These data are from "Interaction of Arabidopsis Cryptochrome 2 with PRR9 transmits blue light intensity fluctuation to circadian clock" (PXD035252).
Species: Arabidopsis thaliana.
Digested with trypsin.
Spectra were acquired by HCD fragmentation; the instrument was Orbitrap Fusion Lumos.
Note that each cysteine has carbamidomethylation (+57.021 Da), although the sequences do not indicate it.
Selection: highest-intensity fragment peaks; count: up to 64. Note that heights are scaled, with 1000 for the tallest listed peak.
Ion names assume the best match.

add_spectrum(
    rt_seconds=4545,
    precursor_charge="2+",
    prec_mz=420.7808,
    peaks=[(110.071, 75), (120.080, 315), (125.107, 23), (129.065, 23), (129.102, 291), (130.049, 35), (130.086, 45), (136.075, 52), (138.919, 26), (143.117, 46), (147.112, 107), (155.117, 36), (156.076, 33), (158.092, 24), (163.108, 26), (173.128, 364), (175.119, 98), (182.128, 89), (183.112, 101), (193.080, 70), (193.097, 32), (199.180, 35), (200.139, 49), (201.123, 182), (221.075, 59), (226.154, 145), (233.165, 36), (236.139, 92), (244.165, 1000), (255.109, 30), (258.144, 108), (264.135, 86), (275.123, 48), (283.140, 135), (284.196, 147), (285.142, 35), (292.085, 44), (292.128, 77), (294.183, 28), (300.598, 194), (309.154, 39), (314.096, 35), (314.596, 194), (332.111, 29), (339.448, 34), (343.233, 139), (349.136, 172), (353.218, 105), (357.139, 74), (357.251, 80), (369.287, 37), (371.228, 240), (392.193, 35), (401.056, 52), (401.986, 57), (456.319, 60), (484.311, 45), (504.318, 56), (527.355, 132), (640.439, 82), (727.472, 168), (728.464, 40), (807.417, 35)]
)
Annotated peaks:
147.11 y1+
244.17 y2+
357.25 y3+
527.36 y5+
640.44 y6+
727.47 y7+
201.12 b2+
371.23 b4+
484.31 b5+
129.10 y1-H2O+
130.09 y1-NH3+
226.15 y2-H2O+
183.11 b2-H2O+
353.22 b4-H2O+
173.13 a2+
343.23 a4+
456.32 a5+
258.14 internal SLG
284.20 internal LGI
Possible identities:
  LSLGIIPK | 99%
Formula: C40H73N9O10 | Calculated mass: 839.5480 Da | Intensity explained: 56% | Bonds covered: 7 of 7 | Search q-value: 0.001 | Observed mass: 839.547 Da